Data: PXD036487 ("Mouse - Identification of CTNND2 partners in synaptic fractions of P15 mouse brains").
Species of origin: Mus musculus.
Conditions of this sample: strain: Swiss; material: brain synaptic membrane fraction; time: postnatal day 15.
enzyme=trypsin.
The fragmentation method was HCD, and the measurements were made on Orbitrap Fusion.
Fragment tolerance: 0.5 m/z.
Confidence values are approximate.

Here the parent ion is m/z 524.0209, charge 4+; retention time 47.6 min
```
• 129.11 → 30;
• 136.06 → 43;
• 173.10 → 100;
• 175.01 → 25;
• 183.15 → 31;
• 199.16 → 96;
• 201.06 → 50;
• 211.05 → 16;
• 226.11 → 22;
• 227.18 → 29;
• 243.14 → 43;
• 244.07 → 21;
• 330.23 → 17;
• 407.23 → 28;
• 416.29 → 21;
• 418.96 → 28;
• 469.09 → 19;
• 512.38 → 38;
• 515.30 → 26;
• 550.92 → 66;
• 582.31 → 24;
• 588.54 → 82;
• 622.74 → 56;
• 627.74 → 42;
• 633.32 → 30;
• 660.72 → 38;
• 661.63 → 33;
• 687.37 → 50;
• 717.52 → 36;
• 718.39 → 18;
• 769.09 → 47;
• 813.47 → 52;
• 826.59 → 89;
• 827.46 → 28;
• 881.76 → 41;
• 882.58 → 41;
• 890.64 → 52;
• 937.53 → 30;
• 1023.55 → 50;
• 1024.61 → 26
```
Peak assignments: y1 175.01, y3 416.29, y5^2 330.23, y7 937.53, y10^2 622.74, y11^2 687.37, y12^2 769.09, y13^2 826.59, y14^2 890.64, b2 201.06, b2-H2O 183.15, a2 173.10, b11^2 or y16^3 660.72, Imm-Y 136.06
Peptide candidates:
1) ISLQDYEGLHYDKDKLR 99%
Elemental formula: C93H145N25O30
Backbone bonds with an ion: 10 of 16
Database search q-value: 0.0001
Protein: Diacylglycerol kinase iota (Dgki, D3YWQ0)
Species: Mus musculus
Neutral mass: 2092.054 Da